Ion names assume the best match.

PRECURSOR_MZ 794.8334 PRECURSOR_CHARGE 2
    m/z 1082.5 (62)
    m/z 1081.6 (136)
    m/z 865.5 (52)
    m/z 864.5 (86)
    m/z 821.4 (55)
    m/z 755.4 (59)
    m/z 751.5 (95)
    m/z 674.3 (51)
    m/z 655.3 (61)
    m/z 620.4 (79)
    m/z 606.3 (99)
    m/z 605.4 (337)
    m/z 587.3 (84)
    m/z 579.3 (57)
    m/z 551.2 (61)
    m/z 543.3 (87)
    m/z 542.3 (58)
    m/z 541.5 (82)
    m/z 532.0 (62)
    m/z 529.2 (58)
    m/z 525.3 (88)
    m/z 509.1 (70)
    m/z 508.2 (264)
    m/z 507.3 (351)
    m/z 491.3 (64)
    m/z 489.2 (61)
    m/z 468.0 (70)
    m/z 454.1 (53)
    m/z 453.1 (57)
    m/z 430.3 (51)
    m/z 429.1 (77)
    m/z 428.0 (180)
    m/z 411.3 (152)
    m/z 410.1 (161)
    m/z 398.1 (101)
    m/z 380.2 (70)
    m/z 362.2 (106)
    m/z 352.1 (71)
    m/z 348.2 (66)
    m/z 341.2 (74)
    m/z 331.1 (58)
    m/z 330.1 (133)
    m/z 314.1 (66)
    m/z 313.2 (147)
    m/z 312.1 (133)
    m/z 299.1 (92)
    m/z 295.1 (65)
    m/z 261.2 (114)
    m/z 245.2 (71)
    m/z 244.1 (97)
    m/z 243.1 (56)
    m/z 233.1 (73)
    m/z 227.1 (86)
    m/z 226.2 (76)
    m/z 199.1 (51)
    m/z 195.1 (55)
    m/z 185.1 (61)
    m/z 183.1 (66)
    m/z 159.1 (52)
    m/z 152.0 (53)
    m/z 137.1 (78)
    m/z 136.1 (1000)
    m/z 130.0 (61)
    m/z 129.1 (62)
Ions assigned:
y2 +PK 244.1
y5 +PPS(+79.97) 605.4
b10 1081.6
y2-NH3 227.1
y3-H3PO4 313.2
y4-H3PO4 410.1
y4-NH3 491.3
y5-H3PO4 507.3
y5-H2O 587.3
y6-H3PO4 620.4
y7-H3PO4 751.5
y8-H3PO4 864.5
b5-H3PO4 398.1
b6-H3PO4 529.2
y5 isotope 606.3
y8-H3PO4 isotope 865.5
b10 isotope 1082.5
Shortlist:
  VGS(+79.97)GDMLMLPPS(+79.97)PK - 99%
Chemical formula: C62H107N15O25P2S2
Theoretical neutral mass: 1587.6479 Da
Precursor error: +2.7 ppm
Backbone bonds with an ion: 3 of 13
From protein: Brefeldin A-inhibited guanine nucleotide-exchange protein 3 (Arfgef3, Q3UGY8)
Location: 1973-1986
Protein's organism: Mus musculus
Neutral mass: 1587.652 Da
Order taken from the database: V1-L9, P11-S12, P13-K14

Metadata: Source species: Mus musculus. Instrument used: Orbitrap Fusion Lumos. Expect fragment mass errors of up to 0.5 m/z.